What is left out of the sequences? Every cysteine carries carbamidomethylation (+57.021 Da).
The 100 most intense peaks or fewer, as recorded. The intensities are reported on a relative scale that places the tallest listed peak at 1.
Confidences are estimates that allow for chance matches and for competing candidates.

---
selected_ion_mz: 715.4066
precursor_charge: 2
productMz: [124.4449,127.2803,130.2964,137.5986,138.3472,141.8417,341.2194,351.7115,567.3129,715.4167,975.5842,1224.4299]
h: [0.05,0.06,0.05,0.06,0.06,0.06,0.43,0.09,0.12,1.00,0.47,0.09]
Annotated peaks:
y3 +PPK 341.2194
y5 +PE 567.3129
y9 975.5842
Hits: {"NPDKPVVIPEPPK": "90%"}
Modified residues: none; Precursor mass error: +0.7 ppm; Bonds covered: 3 of 12; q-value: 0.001

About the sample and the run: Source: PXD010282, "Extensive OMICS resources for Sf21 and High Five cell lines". Species listed for the study: Spodoptera frugiperda and Trichoplusia ni. Sample conditions: strain: High Five; material: cells; extract: tryptic peptides, high pH reversed-phase prefractionated; method: MaxQuant Andromeda peak list, HCD FTMS. For digestion, trypsin was used. These are deconvoluted peaks, so an ion of higher charge, the precursor included, can appear at its 1+ m/z.